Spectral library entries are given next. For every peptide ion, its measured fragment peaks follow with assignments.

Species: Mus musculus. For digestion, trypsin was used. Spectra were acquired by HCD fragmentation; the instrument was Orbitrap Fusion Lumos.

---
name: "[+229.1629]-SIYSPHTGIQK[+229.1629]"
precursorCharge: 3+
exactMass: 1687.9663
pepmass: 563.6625
ions:
  136.076: 11  # immonium Y
  178.200: 18
  178.207: 5
  207.124: 9  # PH-CO internal
  230.170: 56  # whole tag
  235.119: 17  # PH internal
  317.202: 8  # b1+
  331.689: 4
  332.191: 5
  340.695: 5
  376.276: 80  # y1+
  402.291: 5  # a2+
  407.209: 5
  430.287: 27  # b2+
  443.753: 11
  444.255: 13
  447.772: 5  # y6-H2O++
  448.273: 7
  457.751: 11  # b6++
  458.252: 11  # b6++ M+1
  477.324: 4
  485.271: 6
  485.773: 8
  486.324: 4  # y2-H2O+
  486.763: 5
  487.308: 10  # y2-NH3+
  496.799: 4
  499.270: 5  # b7-H2O++
  499.771: 9
  499.847: 4
  504.334: 35  # y2+
  507.317: 5
  508.274: 4  # b7++
  508.776: 11
  513.783: 4
  514.283: 6
  527.781: 8  # b8-H2O++
  528.282: 11
  529.299: 4
  530.827: 4
  531.828: 5
  537.286: 7
  546.327: 8
  557.994: 38
  565.355: 5  # a3+
  570.826: 6
  593.350: 43  # b3+
  617.418: 10  # y3+
  652.387: 11  # a4+
  662.371: 39  # b4-H2O+
  674.440: 42  # y4+
  680.382: 100  # b4+
  715.434: 5
  757.424: 5
  757.477: 8  # y5-H2O+
  759.427: 5  # b5-H2O+
  775.487: 40  # y5+
  777.434: 5  # b5+
  785.472: 4
  895.537: 5
  912.544: 6  # y6+
  913.551: 7  # y6+ M+1
  915.496: 3
  1010.602: 3
Posterior probability: 99%

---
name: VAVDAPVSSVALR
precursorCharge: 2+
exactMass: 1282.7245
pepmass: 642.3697
ions:
  120.081: 3
  141.102: 1  # AP-CO internal
  143.118: 17  # a2+
  158.092: 2  # y1-NH3+
  169.097: 2  # AP internal
  169.134: 8  # PV-CO internal
  171.113: 24  # b2+
  175.119: 11  # y1+
  178.201: 5
  187.071: 2  # DA internal
  187.108: 2  # VS internal
  197.129: 8  # PV internal
  215.103: 7  # VD internal
  225.160: 2
  230.170: 8
  240.134: 2  # SVA-H2O internal
  241.118: 1
  258.145: 2  # SVA internal
  266.150: 1  # PVS-H2O internal
  270.181: 2  # b3+
  271.177: 2  # y2-NH3+
  284.161: 4  # PVS internal
  286.140: 23  # AVD internal
  288.203: 2  # y2+
  315.260: 3
  329.182: 2
  342.214: 2  # y3-NH3+
  343.254: 4
  345.177: 2  # SSVA internal
  353.182: 2
  355.198: 2  # APVS internal
  357.177: 9  # AVDA internal
  359.241: 3  # y3+
  371.193: 3  # PVSS internal
  385.208: 4  # b4+
  411.224: 2
  414.751: 4  # y8++
  439.266: 1
  452.251: 3
  456.293: 3
  458.309: 2  # y4+
  470.261: 1  # PVSSV internal
  523.288: 2
  541.299: 3  # PVSSVA internal
  545.341: 5  # y5+
  610.381: 9
  632.373: 22  # y6+
  731.441: 12  # y7+
  810.484: 5  # y8-H2O+
  811.467: 4  # y8-NH3+
  828.494: 100  # y8+
  876.505: 5
  877.508: 10
  881.520: 2  # y9-H2O+
  899.531: 36  # y9+
  941.506: 1
  996.547: 3
  1014.557: 42  # y10+
  1061.629: 1
  1062.626: 3
  1065.541: 1
  1095.616: 2  # y11-H2O+
  1113.626: 14  # y11+
  1184.664: 4  # y12+
Posterior probability: 99%

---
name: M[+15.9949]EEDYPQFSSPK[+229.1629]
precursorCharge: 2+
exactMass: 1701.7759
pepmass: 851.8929
ions:
  120.081: 6  # immonium F
  120.541: 3
  136.076: 13  # immonium Y
  157.061: 3
  175.119: 4
  178.202: 87
  182.753: 3
  185.055: 5
  185.092: 9  # SP internal
  195.076: 3
  213.087: 8  # b2-CH4SO+
  219.784: 3
  226.118: 30  # PQ internal
  226.240: 3
  230.170: 28  # whole tag
  241.082: 4
  245.077: 4  # ED internal
  249.090: 19  # a2+
  254.696: 3
  259.075: 13  # b2-H2O+
  268.093: 5
  275.643: 3
  277.085: 32  # b2+
  306.109: 3
  331.130: 4
  342.130: 10  # b3-CH4SO+
  348.082: 3
  356.109: 6
  357.709: 3
  373.187: 9  # PQF internal
  376.276: 20  # y1+
  384.104: 5
  389.183: 3  # YPQ internal
  396.983: 3
  399.407: 4
  400.103: 3
  406.128: 21  # b3+
  412.099: 3
  457.157: 15  # b4-CH4SO+
  461.458: 3
  473.328: 100  # y2+
  510.788: 4
  511.231: 3
  520.227: 3
  521.155: 37  # b4+
  542.350: 5  # y3-H2O+
  560.360: 24  # y3+
  565.056: 3
  586.736: 3
  629.380: 6  # y4-H2O+
  647.393: 37  # y4+
  731.440: 3
  794.461: 33  # y5+
  905.494: 9  # y6-NH3+
  909.464: 4
  922.517: 6  # y6+
  923.521: 14
  984.543: 4
  985.536: 6
  1002.565: 3
  1019.572: 47  # y7+
  1020.575: 81
  1183.639: 8
  1298.666: 4
Posterior probability: 99%

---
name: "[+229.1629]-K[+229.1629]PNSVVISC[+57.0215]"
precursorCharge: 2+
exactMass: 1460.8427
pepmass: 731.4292
ions:
  138.055: 4
  175.119: 2
  178.199: 8
  178.206: 5
  179.048: 18  # y1+
  204.087: 2
  230.170: 14  # whole tag
  266.081: 22  # y2+
  280.220: 2
  294.217: 2
  299.135: 3  # PNS internal
  344.213: 2
  376.276: 5
  380.193: 2
  398.203: 2  # PNSV internal
  399.766: 5
  429.284: 17
  430.300: 2
  434.276: 3  # b4-H2O++
  443.282: 46  # b4++
  457.297: 2
  463.813: 2
  473.329: 2
  478.818: 72
  483.811: 4  # b5-H2O++
  492.322: 5
  492.816: 100  # b5++
  497.271: 2  # PNSVV internal
  520.355: 5
  528.353: 17
  533.838: 2  # b6-NH3++
  541.857: 6
  542.350: 93  # b6++
  559.433: 5  # a1+
  562.354: 2
  571.341: 2
  572.258: 2
  584.895: 4
  587.428: 30  # b1+
  598.892: 17  # b7++
  616.284: 17
  642.408: 4  # b8++
  708.399: 2
  772.431: 2
  798.523: 3  # b3+
  802.510: 2
  830.504: 2
  857.561: 4  # a4+
  867.545: 3  # b4-H2O+
  873.471: 3
  873.974: 3
  875.430: 2  # y8+
  885.555: 12  # b4+
  925.566: 2
  926.562: 3
  928.573: 2
  929.573: 3
  956.628: 13  # a5+
  984.624: 24  # b5+
  1055.696: 5  # a6+
  1083.692: 22  # b6+
  1196.775: 4  # b7+
  1304.748: 2
  1307.735: 3
Posterior probability: 99%

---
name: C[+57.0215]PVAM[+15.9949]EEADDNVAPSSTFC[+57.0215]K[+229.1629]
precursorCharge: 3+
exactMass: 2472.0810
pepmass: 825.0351
ions:
  120.081: 6  # immonium F
  141.102: 6  # AP-CO internal
  157.097: 12  # PS-CO internal
  167.081: 6  # PS-H2O internal
  169.097: 4  # AP internal
  169.133: 4  # PV-CO internal
  178.198: 8
  178.205: 22
  185.055: 5
  185.092: 12  # PS internal
  187.071: 4  # AD internal
  197.128: 4  # PV internal
  230.077: 7  # DN internal
  230.170: 38  # whole tag
  231.061: 5  # DD internal
  254.113: 10  # PSS-H2O internal
  272.124: 5  # PSS internal
  337.151: 8
  345.104: 4  # DDN internal
  355.161: 9
  357.159: 32  # b3+
  376.276: 51  # y1+
  406.128: 6  # M[+15.9949]EE internal
  408.157: 4
  411.170: 4
  415.201: 5  # PVAM[+15.9949] internal
  416.142: 4  # ADDN internal
  417.163: 4
  428.196: 15  # b4+
  452.681: 5
  477.165: 5  # AM[+15.9949]EE internal
  489.359: 6
  511.233: 4  # b5-CH4SO+
  528.274: 9  # y7++
  536.307: 72  # y2+
  544.244: 4  # PVAM[+15.9949]E internal
  575.232: 19  # b5+
  683.375: 47  # y3+
  704.274: 16  # b6+
  761.407: 30
  784.423: 25  # y4+
  808.477: 4
  815.305: 5  # b7-H2O+
  833.316: 25  # b7+
  835.434: 6
  871.454: 29  # y5+
  886.342: 4  # b8-H2O+
  892.298: 4
  904.354: 14  # b8+
  958.486: 37  # y6+
  968.473: 5
  974.378: 4
  1019.383: 8  # b9+
  1037.527: 8  # y7-H2O+
  1055.539: 100  # y7+
  1070.407: 4  # b10-CH4SO+
  1126.576: 16  # y8+
  1134.407: 16  # b10+
  1135.410: 16  # b10+ M+1
  1184.450: 5  # b11-CH4SO+
  1185.456: 5  # b11-CH4SO+ M+1
  1231.440: 6
  1248.450: 15  # b11+
  1249.454: 16  # b11+ M+1
Posterior probability: 99%